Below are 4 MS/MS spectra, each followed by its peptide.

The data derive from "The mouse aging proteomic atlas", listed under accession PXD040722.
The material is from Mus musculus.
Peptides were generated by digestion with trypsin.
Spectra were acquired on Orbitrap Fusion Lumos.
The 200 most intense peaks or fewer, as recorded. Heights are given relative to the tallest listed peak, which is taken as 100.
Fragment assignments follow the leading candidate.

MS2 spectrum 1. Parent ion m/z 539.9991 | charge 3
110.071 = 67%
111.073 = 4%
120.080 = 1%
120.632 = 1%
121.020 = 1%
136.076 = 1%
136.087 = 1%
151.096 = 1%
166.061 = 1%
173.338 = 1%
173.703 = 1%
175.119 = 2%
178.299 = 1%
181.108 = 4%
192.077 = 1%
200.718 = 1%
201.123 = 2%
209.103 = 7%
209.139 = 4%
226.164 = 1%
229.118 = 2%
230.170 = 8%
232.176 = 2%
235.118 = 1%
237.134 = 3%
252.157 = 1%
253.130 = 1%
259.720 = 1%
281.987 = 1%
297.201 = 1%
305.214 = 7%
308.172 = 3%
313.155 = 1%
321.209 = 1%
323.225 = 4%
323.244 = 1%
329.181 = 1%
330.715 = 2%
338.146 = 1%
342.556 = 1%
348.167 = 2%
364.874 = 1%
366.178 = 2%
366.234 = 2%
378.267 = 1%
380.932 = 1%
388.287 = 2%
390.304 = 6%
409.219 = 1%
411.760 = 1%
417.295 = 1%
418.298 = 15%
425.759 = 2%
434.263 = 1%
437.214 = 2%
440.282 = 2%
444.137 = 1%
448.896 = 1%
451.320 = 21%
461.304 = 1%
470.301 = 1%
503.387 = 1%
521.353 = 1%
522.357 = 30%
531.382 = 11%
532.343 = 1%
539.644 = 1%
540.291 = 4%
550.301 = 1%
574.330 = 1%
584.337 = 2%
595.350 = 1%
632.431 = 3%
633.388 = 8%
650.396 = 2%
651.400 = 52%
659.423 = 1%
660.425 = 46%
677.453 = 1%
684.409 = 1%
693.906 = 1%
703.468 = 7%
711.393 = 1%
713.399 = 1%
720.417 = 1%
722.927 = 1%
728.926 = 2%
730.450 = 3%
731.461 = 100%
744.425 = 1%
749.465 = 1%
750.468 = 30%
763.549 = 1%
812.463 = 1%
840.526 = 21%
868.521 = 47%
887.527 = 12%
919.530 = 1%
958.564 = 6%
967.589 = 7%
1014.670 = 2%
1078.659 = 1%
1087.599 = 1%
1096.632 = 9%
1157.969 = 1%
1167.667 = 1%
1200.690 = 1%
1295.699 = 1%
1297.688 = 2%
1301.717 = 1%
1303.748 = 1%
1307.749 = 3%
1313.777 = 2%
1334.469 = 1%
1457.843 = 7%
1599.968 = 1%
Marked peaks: 451.320 is y1 | 226.164 is y1++ | 522.357 is y2 | 651.400 is y3 | 750.468 is y4 | 887.527 is y5 | 958.564 is y6 | 1087.599 is y7 | 1200.690 is y8 | 418.298 is b1 | 531.382 is b2 | 660.425 is b3 | 731.461 is b4 | 868.521 is b5 | 967.589 is b6 | 1096.632 is b7 | 1167.667 is b8 | 584.337 is b8++ | 633.388 is y3-H2O | 425.759 is b5-H2O++ | 390.304 is a1 | 503.387 is a2 | 632.431 is a3 | 703.468 is a4 | 840.526 is a5 | 181.108 is AH-CO internal | 201.123 is VE-CO internal | 209.103 is AH internal | 209.139 is HV-CO internal | 229.118 is VE internal | 237.134 is HV internal | 308.172 is AHV internal | 338.146 is EAH internal | 348.167 is HVE-H2O internal | 366.178 is HVE internal | 437.214 is EAHV internal | 110.071 is H immonium | 305.214 is cleaved tag | 111.073 is H immonium iso1
Plausible peptides:
  [TMTpro]-ILEAHVEAK[TMTpro] | 99%
Mods: a TMTpro tag on the N-terminus and a TMTpro tag on K9
Chemical formula: C61[13C]14H126N14[15N]4O20
Monoisotopic mass: 1616.9747 Da
Cleavages seen: 8 of 8
Organism: Mus musculus
Neutral mass: 1616.975 Da

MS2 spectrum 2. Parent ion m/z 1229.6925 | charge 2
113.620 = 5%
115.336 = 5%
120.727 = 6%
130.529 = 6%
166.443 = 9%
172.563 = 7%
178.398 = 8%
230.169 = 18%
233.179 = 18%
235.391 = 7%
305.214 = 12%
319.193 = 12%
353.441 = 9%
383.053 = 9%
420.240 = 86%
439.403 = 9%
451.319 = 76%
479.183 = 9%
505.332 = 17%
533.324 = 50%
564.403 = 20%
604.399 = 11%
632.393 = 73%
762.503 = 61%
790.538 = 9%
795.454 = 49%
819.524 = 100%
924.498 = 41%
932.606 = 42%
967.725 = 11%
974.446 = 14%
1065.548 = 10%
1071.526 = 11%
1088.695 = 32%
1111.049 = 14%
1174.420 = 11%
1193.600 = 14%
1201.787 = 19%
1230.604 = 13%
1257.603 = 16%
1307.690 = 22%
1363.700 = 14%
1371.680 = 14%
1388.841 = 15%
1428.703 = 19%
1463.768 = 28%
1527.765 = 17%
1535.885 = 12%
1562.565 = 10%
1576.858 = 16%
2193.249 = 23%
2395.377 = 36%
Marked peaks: 451.319 is y1 | 564.403 is y2 | 762.503 is y4 | 819.524 is y5 | 932.606 is y6 | 1088.695 is y8 | 1201.787 is y9 | 420.240 is b1 | 533.324 is b2 | 632.393 is b3 | 795.454 is b4 | 924.498 is b5 | 1071.526 is b6 | 1257.603 is b8 | 1193.600 is b8-CH4SO | 1363.700 is b10-CH4SO | 505.332 is a2 | 604.399 is a3 | 305.214 is cleaved tag
Plausible peptides:
  [TMTpro]-DIVYEM[Oxidation]GELGVLGPTIK[TMTpro] | 99%
Mods: a TMTpro tag on the N-terminus, oxidation on M6 and a TMTpro tag on K17
Chemical formula: C99[13C]14H186N20[15N]4O33S
Monoisotopic mass: 2457.3686 Da
Cleavages seen: 13 of 16
Organism: Mus musculus
Neutral mass: 2457.370 Da

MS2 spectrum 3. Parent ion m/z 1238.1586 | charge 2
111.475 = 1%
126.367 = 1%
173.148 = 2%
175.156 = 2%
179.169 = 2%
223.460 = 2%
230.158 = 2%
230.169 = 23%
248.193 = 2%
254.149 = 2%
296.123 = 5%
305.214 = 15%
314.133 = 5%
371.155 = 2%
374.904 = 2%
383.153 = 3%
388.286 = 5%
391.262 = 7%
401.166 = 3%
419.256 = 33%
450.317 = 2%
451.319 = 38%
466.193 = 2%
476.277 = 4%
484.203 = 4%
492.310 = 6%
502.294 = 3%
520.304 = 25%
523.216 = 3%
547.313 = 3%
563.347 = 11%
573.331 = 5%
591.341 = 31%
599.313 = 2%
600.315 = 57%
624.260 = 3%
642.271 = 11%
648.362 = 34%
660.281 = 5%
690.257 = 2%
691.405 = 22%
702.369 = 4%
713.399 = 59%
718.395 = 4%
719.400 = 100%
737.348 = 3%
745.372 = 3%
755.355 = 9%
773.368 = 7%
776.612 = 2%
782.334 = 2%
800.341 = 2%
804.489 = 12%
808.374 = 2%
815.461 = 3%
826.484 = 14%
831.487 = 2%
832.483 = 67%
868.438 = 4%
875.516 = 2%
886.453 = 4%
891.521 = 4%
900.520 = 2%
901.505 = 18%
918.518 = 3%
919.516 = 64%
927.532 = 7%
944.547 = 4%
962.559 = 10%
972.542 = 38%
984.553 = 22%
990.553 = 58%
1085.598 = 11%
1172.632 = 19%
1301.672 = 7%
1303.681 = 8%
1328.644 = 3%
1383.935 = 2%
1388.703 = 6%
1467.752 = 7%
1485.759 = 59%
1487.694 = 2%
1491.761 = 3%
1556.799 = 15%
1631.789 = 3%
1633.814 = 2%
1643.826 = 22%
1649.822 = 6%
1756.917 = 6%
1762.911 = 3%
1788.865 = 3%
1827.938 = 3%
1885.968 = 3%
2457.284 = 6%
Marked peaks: 451.319 is y1 | 600.315 is y2 | 713.399 is y3 | 826.484 is y4 | 927.532 is y5 | 984.553 is y6 | 1085.598 is y7 | 1172.632 is y8 | 1301.672 is y9 | 1388.703 is y10 | 1485.759 is y11 | 1556.799 is y12 | 1643.826 is y13 | 1756.917 is y14 | 1827.938 is y15 | 419.256 is b1 | 520.304 is b2 | 591.341 is b3 | 648.362 is b4 | 719.400 is b5 | 832.483 is b6 | 919.516 is b7 | 990.553 is b8 | 1303.681 is b11 | 1491.761 is b13 | 1649.822 is b15 | 1762.911 is b16 | 1467.752 is y11-H2O | 502.294 is b2-H2O | 573.331 is b3-H2O | 702.369 is b5-NH3 | 815.461 is b6-NH3 | 901.505 is b7-H2O | 972.542 is b8-H2O | 391.262 is a1 | 492.310 is a2 | 563.347 is a3 | 691.405 is a5 | 804.489 is a6 | 891.521 is a7 | 962.559 is a8 | 296.123 is PSE-H2O internal | 314.133 is PSE internal | 401.166 is PSES internal | 305.214 is cleaved tag
Plausible peptides:
  [+304.2071]-NTAGAISAPSESTGTIIC[+45.9877]K[+304.2071] | 90%
Organism: Mus musculus
Neutral mass: 2474.303 Da

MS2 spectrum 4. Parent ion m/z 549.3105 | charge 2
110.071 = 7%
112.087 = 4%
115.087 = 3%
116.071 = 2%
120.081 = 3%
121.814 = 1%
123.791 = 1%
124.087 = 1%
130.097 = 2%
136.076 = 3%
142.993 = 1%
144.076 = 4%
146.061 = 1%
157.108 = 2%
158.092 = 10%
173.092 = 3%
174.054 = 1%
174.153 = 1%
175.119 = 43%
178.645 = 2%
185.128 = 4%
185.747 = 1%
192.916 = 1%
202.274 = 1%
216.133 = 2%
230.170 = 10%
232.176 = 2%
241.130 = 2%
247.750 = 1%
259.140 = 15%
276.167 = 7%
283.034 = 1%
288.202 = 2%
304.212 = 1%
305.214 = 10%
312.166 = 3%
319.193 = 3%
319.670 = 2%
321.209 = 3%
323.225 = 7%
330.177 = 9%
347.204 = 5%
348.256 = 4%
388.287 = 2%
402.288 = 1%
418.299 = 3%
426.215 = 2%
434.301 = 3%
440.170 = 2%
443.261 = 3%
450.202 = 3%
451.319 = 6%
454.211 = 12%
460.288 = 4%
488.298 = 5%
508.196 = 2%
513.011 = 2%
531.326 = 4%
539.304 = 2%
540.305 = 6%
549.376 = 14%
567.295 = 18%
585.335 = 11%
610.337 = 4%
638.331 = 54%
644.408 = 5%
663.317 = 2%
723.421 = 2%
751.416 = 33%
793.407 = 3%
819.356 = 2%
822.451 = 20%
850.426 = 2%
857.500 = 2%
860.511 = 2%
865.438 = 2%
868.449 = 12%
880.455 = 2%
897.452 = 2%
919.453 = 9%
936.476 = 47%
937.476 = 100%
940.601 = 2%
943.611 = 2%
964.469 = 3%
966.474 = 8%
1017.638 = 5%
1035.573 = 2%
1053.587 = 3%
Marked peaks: 175.119 is y1 | 276.167 is y2 | 347.204 is y3 | 460.288 is y4 | 531.326 is y5 | 644.408 is y6 | 454.211 is b1 | 567.295 is b2 | 638.331 is b3 | 751.416 is b4 | 822.451 is b5 | 157.108 is y1-H2O | 158.092 is y1-NH3 | 259.140 is y2-NH3 | 330.177 is y3-NH3 | 443.261 is y4-NH3 | 426.215 is a1 | 539.304 is a2 | 610.337 is a3 | 723.421 is a4 | 540.305 is parent-H2O++ | 173.092 is AT internal | 185.128 is LA internal | 112.087 is R-NH3 immonium | 305.214 is cleaved tag
Plausible peptides:
  [+304.2071]-C[+45.9877]LALATR | 90%
Neutral mass: 1096.606 Da